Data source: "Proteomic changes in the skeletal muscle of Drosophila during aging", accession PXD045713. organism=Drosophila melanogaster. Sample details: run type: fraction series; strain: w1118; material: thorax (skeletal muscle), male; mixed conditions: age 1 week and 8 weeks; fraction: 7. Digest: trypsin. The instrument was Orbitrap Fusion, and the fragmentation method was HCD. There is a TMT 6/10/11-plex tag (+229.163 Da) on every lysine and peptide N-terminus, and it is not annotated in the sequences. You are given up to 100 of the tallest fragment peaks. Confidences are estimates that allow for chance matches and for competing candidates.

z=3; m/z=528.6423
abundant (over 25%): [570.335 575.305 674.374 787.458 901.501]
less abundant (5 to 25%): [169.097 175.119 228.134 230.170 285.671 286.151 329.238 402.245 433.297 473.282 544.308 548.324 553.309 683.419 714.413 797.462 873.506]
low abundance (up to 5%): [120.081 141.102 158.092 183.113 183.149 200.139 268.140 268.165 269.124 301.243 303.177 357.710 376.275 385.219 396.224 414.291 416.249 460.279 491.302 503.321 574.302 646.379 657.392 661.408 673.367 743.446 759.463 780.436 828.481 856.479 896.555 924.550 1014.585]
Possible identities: {"VMDVLNIPAVQR": "99%"}
Modifications: only the fixed ones
Monoisotopic mass: 1582.9068 Da
Matched intensity: 87%
Bond coverage: 11 of 11
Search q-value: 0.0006
Protein: Dynein heavy chain, cytoplasmic (Dhc64C, P37276)
Position in protein: 1578-1589
Precursor neutral mass: 1582.905 Da
Residues whose order the peaks leave open: none
Marked peaks:
- 141.102: internal PA-CO
- 158.092: y1-NH3
- 169.097: internal PA
- 175.119: y1
- 200.139: internal LN-CO
- 228.134: internal LN
- 230.170: cleaved tag
- 268.165: internal PAV
- 285.671: y5(2+)
- 286.151: y2-NH3
- 301.243: a1
- 303.177: y2
- 329.238: b1
- 385.219: y3-NH3
- 396.224: internal NIPA
- 402.245: y3
- 460.279: b2
- 473.282: y4
- 553.309: y5-NH3
- 570.335: y5
- 575.305: b3
- 646.379: a4
- 674.374: b4
- 683.419: y6
- 759.463: a5
- 780.436: y7-NH3
- 787.458: b5
- 797.462: y7
- 873.506: a6
- 901.501: b6
- 1014.585: b7